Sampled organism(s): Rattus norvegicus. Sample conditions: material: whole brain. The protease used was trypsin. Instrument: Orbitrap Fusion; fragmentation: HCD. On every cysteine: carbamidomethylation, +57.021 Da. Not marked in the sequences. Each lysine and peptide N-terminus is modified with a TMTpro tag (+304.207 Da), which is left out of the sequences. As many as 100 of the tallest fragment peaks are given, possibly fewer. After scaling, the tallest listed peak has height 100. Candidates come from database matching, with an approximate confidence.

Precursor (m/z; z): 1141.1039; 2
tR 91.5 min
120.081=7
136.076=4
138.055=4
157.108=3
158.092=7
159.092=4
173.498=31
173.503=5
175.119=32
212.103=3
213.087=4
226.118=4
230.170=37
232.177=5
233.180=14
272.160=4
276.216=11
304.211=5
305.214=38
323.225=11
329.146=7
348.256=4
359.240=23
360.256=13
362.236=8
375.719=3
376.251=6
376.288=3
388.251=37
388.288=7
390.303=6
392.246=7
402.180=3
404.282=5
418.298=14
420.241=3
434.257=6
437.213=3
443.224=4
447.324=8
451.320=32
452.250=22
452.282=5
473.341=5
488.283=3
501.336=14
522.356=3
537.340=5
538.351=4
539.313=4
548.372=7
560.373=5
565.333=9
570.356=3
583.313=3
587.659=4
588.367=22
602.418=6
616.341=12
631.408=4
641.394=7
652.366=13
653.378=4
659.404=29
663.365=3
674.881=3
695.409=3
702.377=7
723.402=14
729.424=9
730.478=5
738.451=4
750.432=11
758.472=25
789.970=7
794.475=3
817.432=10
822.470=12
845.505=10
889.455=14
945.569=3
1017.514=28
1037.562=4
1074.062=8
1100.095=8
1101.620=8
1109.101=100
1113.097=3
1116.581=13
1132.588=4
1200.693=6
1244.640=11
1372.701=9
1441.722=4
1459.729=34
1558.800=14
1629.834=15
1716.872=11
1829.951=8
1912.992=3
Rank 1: M[Oxidation]LSAVSQQVQCIQEALR [near certain, 99%]
Modified residues: oxidation on M1 | Precursor error: +1.8 ppm | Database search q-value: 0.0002 | Measured neutral mass: 2280.193 Da | Stretches of unproven order: A15-L16
Marked peaks: y1-H2O at 157.108; y1-NH3 at 158.092; y1 at 175.119; internal-LSA at 272.160; tag ion at 305.214; internal-QEA at 329.146; y3 at 359.240; internal-QCI at 402.180; internal-VSQQ at 443.224; b1 at 452.250; y4 at 488.283; b2-CH4SO at 501.336; a2 at 537.340; b2 at 565.333; b3-CH4SO at 588.367; y5 at 616.341; b3 at 652.366; b4-CH4SO at 659.404; a4 at 695.409; b4 at 723.402; y6 at 729.424; b5-CH4SO at 758.472; a5 at 794.475; b5 at 822.470; b6-CH4SO at 845.505; y7 at 889.455; y8 at 1017.514; b7 at 1037.562; b8-CH4SO at 1101.620; precursor-CH4SO^2+ at 1109.101; y9 at 1116.581; precursor-NH3^2+ at 1132.588; b9-CH4SO at 1200.693; y10 at 1244.640; y11 at 1372.701; y12-H2O at 1441.722; y12 at 1459.729; y13 at 1558.800; y14 at 1629.834; y15 at 1716.872; y16 at 1829.951